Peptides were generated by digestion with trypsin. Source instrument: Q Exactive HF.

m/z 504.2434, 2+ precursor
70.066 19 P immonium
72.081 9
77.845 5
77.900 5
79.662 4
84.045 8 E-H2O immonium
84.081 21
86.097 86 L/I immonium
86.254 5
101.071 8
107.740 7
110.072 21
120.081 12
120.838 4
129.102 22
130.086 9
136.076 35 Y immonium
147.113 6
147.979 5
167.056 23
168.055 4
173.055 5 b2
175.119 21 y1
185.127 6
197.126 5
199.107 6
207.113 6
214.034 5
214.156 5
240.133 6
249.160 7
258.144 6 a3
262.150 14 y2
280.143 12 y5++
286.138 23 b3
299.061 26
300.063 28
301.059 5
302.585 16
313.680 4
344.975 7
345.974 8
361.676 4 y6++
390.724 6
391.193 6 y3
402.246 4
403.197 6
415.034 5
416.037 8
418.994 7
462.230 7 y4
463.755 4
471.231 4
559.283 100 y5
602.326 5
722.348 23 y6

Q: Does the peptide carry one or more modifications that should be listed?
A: No, nothing to report.

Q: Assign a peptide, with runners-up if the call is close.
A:
#1 GDLYPAESR | 99%

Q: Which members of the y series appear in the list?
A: y1, y2, y3, y4, y5 and y6.

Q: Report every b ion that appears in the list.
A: b2 and b3.